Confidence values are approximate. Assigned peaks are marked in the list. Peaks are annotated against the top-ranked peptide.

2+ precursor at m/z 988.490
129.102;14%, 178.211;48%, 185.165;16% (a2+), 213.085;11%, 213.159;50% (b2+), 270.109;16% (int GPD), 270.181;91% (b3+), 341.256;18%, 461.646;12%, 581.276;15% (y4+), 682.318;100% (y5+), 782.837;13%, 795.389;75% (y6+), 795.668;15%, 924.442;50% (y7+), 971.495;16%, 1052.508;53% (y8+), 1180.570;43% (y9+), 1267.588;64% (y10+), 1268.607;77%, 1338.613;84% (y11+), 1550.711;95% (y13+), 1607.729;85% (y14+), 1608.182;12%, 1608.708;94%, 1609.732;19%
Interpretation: VLGVGPDASQQEITSTW(diox)R
P(correct): 85%
Calculated monoisotopic mass: 1974.9647 Da
Explained intensity: 71%
Bonds covered: 12 of 17
Protein's organism: Trichoplusia ni
Observed mass: 1974.965 Da

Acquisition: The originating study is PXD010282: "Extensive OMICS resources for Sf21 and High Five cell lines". Organisms in this study: Spodoptera frugiperda and Trichoplusia ni. Proteogenomic resource study building genome assemblies and gene predictions for the insect cell lines Sf21 (Spodoptera frugiperda) and High Five (Trichoplusia ni). Deep proteomes of each cell line were acquired to validate predicted genes; there is no experimental treatment. Sample details: strain: High Five; material: cells; extract: tryptic peptides, high pH reversed-phase prefractionated; method: MaxQuant Andromeda peak list, HCD FTMS. Digest: trypsin. Where isotope peaks gave a fragment's charge, it was converted to its singly charged m/z.